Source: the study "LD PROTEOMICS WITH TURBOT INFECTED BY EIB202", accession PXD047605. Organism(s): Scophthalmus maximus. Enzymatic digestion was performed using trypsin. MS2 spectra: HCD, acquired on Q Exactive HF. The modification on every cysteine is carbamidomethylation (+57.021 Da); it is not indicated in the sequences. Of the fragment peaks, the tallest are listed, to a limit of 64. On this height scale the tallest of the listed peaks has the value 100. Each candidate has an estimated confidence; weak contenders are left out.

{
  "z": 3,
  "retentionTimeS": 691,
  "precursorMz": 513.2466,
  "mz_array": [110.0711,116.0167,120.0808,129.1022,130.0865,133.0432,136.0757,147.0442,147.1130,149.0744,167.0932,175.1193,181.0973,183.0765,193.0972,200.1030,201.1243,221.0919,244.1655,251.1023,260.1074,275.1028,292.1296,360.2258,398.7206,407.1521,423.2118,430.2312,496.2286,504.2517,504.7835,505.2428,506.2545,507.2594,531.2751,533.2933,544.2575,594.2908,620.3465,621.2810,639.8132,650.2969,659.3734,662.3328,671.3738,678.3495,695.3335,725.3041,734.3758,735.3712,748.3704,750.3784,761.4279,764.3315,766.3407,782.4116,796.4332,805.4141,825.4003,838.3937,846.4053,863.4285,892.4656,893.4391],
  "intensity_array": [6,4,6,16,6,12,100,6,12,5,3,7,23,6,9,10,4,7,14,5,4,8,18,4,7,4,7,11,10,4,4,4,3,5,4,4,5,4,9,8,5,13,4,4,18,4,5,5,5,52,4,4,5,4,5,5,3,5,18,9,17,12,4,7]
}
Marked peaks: y(1)-H2O (129.10) | y(1)-NH3 (130.09) | y(1) (147.11) | y(2) (244.17) | b(2) (260.11) | y(11)²⁺ (639.81) | y(12)-NH3²⁺ (695.33) | y(6) (761.43) | y(7) (892.47)
Candidates:
  MQNNSAMEM[Oxidation]LKPK (85%)
PTMs: oxidation on M9; Theoretical neutral mass: 1536.7099 Da; Share of listed intensity explained: 12%; Observed mass: 1536.718 Da